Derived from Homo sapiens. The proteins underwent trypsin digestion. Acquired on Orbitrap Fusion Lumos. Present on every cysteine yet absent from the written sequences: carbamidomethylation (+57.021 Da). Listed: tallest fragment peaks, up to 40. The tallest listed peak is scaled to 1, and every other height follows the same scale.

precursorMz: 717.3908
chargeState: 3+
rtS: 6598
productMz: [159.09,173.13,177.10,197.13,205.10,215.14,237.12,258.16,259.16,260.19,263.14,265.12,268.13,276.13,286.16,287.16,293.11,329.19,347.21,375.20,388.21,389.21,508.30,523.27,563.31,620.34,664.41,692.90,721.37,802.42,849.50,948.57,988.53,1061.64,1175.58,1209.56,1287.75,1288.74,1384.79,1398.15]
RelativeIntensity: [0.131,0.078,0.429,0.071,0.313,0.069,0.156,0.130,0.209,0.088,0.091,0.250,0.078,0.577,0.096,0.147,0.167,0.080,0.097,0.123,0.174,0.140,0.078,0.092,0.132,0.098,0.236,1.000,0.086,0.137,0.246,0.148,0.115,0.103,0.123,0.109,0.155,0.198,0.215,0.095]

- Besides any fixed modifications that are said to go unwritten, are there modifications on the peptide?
  No.

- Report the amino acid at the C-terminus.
  It is lysine (K).

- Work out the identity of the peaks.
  {"260.19": "y2 +LK", "664.41": "y6", "849.50": "y8 +GQ", "948.57": "y9 +V", "1061.64": "y10 +L", "1287.75": "y12 +PE", "1384.79": "y13 +P", "692.90": "y13++", "205.10": "b2 +GF", "276.13": "b3 +A", "375.20": "b4 +V", "177.10": "a2", "347.21": "a4", "197.13": "int VP", "263.14": "int VY", "265.12": "int YE-CO", "293.11": "int YE"}

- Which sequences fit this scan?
  GFAVYEVPPELVGQPAVHLK, 99%

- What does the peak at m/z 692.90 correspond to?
  m/z 692.90 is y13++: the last 13 residues (PPELVGQPAVHLK), charge 2+.